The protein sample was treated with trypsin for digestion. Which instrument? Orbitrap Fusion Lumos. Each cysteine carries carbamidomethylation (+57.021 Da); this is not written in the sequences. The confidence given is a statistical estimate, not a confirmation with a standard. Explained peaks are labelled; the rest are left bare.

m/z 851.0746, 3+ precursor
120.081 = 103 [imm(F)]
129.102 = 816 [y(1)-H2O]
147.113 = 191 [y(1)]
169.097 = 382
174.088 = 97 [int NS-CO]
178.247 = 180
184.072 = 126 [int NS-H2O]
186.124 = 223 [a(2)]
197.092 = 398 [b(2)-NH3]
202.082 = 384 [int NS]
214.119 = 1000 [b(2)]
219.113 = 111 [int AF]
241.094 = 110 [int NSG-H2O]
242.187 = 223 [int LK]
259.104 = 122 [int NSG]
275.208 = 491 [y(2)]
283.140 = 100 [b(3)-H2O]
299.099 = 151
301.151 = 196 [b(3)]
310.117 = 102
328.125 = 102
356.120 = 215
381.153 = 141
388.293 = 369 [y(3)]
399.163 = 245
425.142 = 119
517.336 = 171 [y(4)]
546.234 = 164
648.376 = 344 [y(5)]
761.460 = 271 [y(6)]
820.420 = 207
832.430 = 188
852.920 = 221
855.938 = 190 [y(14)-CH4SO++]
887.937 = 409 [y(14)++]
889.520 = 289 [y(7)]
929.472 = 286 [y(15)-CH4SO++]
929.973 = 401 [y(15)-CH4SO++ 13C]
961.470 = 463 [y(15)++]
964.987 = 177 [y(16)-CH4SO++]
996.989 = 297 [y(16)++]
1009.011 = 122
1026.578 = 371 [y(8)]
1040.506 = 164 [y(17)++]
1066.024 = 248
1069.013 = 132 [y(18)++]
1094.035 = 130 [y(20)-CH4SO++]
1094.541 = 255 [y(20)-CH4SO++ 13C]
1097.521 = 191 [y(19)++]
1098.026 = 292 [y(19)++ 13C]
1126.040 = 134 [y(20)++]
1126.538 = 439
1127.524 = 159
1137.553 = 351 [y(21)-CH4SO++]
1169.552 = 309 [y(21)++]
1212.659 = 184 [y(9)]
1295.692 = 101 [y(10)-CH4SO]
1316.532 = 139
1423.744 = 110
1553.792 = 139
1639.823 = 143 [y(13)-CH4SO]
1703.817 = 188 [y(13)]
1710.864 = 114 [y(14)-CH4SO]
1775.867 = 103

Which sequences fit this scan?
VNSGGGSAFASEQM[Oxidation]WHQIMELKK
Match probability: 99%